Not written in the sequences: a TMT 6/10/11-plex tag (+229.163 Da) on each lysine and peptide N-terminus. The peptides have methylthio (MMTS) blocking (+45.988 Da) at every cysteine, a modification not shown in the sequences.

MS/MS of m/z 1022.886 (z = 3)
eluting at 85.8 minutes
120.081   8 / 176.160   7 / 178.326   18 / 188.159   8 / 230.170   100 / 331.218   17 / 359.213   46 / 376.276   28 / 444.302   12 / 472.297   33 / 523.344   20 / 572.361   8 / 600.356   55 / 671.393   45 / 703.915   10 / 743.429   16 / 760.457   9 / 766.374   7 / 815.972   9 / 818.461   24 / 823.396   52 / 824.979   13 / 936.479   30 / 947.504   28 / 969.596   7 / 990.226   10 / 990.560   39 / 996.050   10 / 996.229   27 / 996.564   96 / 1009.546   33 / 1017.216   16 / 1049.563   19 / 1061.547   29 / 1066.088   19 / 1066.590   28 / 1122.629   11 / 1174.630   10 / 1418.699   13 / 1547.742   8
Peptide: ELQAFENIEDEIKLIGY[Phospho]FK
Confidence in the match: very high
Lower-ranked matches: none in contention
Modified residues: phosphorylation on Y17
Formula: C131[13C]12H224N26[15N]3O42P
Explained intensity: 77%
Bond coverage: 17 of 18
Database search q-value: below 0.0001
Protein match: Calsequestrin-1 (Casq1, O09165)
Taxon: Mus musculus
Fragment assignments: 120.081 -> imm F, 230.170 -> cleaved tag, 331.218 -> a1, 359.213 -> b1, 376.276 -> y1, 444.302 -> a2, 472.297 -> b2, 523.344 -> y2, 572.361 -> a3, 600.356 -> b3, 671.393 -> b4, 703.915 -> y7^2, 760.457 -> y8^2, 766.374 -> y3, 815.972 -> y9-H2O^2, 818.461 -> b5, 823.396 -> y4, 824.979 -> y9^2, 936.479 -> y5, 947.504 -> b6, 990.226 -> p-H3PO4^3, 1009.546 -> b13^2, 1017.216 -> p-NH3^3, 1049.563 -> y6, 1061.547 -> b7, 1066.088 -> b14^2, 1066.590 -> b14^2 iso1, 1122.629 -> b15^2, 1174.630 -> b8, 1418.699 -> b10, 1547.742 -> b11

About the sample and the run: Sample species: Mus musculus. The study asks how the natural compound Corylin delays aging in mice, using proteome, phosphoproteome and lysine acetylome profiling of quadriceps, kidney and liver from male and female mice. Young, aged, and aged Corylin-treated mice are compared, with samples multiplexed by TMT 10-plex labeling alongside a pooled reference channel. These runs are the phosphoproteome part. Sample details: strain: C57BL/6J; material: quadriceps muscle; extract: TiO2 phosphopeptide enrichment (acetyl-lysine flow-through); sex: male; mixed groups: young, aged, aged + Corylin, pooled reference. The proteins were cleaved with trypsin. Data acquired on Orbitrap Fusion Lumos.